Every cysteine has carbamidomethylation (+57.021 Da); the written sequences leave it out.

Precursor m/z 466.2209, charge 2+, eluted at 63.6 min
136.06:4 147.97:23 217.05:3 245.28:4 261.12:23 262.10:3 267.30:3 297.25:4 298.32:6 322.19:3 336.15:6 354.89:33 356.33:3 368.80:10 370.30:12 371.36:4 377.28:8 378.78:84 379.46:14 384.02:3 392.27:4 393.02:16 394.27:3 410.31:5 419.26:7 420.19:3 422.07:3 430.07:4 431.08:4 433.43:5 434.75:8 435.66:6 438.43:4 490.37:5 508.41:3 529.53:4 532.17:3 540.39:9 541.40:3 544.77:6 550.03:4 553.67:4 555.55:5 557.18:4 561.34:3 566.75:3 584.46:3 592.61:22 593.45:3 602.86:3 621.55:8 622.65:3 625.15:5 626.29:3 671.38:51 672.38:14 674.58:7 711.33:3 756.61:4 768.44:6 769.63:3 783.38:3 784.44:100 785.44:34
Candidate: YGRYMLE [99%]
Mods: none
Formula: C42H62N10O12S
Precursor error: +0.3 ppm
Bonds covered: 6 of 6
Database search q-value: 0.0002
From protein: Glutamate--cysteine ligase (gcs1, Q09768)
Organism: Schizosaccharomyces pombe
Neutral mass: 930.427 Da
Order taken from the database: none
Labelled peaks:
147.97  y1
261.12  y2
392.27  y3
711.33  y5
768.44  y6
377.28  b3
540.39  b4
671.38  b5
784.44  b6
393.02  b6++
541.40  b4 isotope
672.38  b5 isotope
769.63  y6 isotope
785.44  b6 isotope

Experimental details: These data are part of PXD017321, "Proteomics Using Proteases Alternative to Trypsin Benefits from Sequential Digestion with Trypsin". Species sampled: Schizosaccharomyces pombe OY26. Cells lysed in RIPA with protease inhibitors, short in-gel run on 4-12% Bis-Tris gel, reduction/alkylation, in-gel digestion (AspN or GluC, 16 h), C18 StageTip desalting; nanoLC C18 110 min gradient, Orbitrap Elite, top-20 CID in ion trap. Sample details: strain: oy26; material: whole cell lysate; extract: in-gel digest with GluC. The proteins had been digested by Glu-C. MS instrument: LTQ Orbitrap Elite | fragmentation: CID. Fragment masses are of low resolution, good to about 0.5 m/z.